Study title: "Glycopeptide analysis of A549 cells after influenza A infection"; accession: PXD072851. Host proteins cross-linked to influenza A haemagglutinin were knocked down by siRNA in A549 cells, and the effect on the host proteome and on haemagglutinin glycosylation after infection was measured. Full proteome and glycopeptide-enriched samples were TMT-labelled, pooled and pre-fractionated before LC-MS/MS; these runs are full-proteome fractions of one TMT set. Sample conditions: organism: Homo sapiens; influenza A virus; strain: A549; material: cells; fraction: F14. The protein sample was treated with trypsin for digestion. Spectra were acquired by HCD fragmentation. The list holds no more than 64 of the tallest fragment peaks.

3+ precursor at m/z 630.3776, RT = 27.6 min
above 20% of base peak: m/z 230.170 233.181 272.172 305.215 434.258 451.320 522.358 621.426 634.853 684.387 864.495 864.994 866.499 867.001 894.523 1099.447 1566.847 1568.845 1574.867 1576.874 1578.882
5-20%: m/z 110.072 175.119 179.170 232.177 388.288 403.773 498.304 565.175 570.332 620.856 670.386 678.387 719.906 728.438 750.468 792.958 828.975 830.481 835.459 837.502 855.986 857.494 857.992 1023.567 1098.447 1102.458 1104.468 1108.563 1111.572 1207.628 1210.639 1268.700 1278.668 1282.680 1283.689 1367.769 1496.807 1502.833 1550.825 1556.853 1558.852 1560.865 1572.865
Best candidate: [TMTpro]-EK[TMTpro]EGSEVAK[TMTpro] (very strong, 99%)
Molecular formula: C64[13C]21H144N14[15N]6O26 | Share of listed intensity explained: 26% | Protein match: Vacuolar protein sorting-associated protein 53 homolog (VPS53, Q5VIR6) | Protein positions: 535-543 | Protein's organism: Homo sapiens | Residues the ladder does not order: none
Peak identities:
m/z 305.215: tag ion
m/z 434.258: b1
m/z 451.320: y1
m/z 498.304: b3++
m/z 522.358: y2
m/z 570.332: b5++
m/z 621.426: y3
m/z 634.853: b6++
m/z 684.387: b7++
m/z 719.906: b8++
m/z 728.438: y8++
m/z 750.468: y4
m/z 837.502: y5
m/z 894.523: y6
m/z 1023.567: y7
m/z 1268.700: b6
m/z 1367.769: b7